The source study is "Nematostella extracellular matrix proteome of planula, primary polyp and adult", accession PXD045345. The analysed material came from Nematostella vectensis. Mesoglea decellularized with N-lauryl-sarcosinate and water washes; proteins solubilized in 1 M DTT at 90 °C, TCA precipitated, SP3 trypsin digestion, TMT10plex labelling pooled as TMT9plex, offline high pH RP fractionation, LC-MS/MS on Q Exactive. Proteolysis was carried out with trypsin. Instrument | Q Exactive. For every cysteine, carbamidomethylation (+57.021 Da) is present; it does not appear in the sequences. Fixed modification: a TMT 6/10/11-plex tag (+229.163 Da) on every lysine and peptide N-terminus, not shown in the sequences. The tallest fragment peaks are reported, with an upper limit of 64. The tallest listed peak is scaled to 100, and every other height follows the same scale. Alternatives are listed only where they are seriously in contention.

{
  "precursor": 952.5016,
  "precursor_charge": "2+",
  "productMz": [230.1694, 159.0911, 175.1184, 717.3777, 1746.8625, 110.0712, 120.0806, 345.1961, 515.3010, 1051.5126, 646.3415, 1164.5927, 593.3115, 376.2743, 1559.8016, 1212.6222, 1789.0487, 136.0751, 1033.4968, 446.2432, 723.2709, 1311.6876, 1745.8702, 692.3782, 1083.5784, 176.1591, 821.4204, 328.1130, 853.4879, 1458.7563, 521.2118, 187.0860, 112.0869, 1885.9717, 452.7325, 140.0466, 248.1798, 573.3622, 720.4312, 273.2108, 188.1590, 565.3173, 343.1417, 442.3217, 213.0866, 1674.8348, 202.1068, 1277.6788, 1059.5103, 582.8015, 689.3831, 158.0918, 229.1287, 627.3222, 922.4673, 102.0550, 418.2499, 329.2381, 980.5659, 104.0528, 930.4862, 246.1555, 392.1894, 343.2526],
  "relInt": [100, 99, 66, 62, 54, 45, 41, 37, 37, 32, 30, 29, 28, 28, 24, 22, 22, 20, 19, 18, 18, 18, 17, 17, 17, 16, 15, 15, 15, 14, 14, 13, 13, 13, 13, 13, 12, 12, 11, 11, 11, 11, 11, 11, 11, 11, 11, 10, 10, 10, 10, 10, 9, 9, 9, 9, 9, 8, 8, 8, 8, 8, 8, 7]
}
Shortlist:
- DTFVETELIFAYAR, 0.99
Modified residues: only the fixed ones
Calculated monoisotopic mass: 1902.9930 Da
Precursor mass error: -2.3 ppm
Share of listed intensity explained: 48%
Bonds covered: 11 of 13
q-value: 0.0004
Protein: Clathrin heavy chain (NEMVEDRAFT_v1g163153, A7RVC0)
Species: Nematostella vectensis
Measured neutral mass: 1902.989 Da
Order not shown by the fragments: F10-Y12
Assigned peaks:
imm. E	102.0550
imm. R-NH3	112.0869
imm. F	120.0806
imm. Y	136.0751
y1-NH3	158.0918
y1	175.1184
y2-NH3	229.1287
tag ion	230.1694
y2	246.1555
b1	345.1961
y3-NH3	392.1894
a2	418.2499
b2	446.2432
a3	565.3173
b3	593.3115
y5	627.3222
b4	692.3782
b5	821.4204
y7	853.4879
b6	922.4673
b7-H2O	1033.4968
b7	1051.5126
y9	1083.5784
b8	1164.5927
y10	1212.6222
b9	1277.6788
y11	1311.6876
y12	1458.7563
y13	1559.8016